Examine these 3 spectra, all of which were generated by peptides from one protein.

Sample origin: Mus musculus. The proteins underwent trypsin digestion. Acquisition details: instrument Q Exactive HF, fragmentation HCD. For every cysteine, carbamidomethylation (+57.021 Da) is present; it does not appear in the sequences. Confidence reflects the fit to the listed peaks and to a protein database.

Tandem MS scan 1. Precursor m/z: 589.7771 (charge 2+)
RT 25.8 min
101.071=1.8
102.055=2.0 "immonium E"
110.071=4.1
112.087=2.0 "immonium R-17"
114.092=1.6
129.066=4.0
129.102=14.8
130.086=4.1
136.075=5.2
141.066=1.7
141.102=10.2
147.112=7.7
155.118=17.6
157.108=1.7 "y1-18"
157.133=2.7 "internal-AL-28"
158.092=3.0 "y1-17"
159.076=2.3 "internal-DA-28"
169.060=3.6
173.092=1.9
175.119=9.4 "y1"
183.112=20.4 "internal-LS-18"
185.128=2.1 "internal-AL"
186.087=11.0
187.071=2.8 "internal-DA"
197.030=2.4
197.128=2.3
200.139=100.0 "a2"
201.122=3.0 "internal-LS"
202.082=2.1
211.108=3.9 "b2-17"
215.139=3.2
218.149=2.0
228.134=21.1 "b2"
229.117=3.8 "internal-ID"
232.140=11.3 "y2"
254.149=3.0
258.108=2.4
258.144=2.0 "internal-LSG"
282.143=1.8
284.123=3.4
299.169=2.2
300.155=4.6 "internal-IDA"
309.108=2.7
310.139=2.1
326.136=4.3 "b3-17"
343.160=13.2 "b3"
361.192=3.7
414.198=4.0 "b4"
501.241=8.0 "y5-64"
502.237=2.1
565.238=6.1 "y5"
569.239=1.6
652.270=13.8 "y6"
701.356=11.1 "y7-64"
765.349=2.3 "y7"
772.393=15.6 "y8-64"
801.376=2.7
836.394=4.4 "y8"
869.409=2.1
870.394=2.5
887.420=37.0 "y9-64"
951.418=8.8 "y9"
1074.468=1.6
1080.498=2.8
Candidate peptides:
* NIDALSGM(+15.99)EGR (prob. 0.99)

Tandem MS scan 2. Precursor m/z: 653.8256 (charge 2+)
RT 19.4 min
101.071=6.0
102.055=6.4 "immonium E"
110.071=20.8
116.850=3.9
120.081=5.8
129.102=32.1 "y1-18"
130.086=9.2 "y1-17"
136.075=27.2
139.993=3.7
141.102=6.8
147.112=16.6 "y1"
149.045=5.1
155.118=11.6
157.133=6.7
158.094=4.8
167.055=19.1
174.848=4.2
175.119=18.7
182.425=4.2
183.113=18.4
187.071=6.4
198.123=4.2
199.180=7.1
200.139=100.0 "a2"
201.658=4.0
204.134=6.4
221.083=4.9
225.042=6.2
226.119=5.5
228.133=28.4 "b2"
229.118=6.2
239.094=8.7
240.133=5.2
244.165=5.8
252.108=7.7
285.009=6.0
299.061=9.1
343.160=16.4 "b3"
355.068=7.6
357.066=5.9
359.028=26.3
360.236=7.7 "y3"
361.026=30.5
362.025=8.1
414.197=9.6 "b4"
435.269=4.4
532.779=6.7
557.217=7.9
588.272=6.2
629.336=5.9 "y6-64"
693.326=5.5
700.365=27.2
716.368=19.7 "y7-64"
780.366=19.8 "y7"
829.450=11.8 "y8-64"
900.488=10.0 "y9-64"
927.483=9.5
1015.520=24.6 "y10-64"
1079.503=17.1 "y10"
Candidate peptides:
* NIDALSGM(+15.99)EGRK (prob. 0.99)

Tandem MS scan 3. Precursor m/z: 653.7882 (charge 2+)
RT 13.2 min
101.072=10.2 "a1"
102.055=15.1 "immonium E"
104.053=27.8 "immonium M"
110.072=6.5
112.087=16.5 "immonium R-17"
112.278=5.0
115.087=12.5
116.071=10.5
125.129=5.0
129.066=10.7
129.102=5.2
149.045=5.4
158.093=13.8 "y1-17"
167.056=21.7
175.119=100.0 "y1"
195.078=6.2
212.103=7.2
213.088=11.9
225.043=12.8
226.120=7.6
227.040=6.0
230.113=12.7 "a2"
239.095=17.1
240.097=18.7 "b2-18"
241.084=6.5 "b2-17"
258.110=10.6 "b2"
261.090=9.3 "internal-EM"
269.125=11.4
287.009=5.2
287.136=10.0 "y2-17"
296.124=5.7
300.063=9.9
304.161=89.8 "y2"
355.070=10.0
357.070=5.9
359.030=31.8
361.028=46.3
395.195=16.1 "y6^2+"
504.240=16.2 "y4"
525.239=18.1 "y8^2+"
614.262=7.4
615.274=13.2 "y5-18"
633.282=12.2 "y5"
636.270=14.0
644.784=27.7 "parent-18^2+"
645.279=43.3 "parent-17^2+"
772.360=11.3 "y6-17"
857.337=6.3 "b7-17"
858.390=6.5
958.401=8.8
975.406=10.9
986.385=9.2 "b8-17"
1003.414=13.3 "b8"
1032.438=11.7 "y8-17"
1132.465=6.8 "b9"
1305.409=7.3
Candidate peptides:
* QEMEREAEER (prob. 0.99)

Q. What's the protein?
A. Troponin I, cardiac muscle (Tnni3, P48787).

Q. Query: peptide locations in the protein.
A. QEMEREAEER (60-69), NIDALSGMEGR (195-205), NIDALSGMEGRK (195-206).

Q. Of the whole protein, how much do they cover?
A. A total of 22 of 211 residues (10%).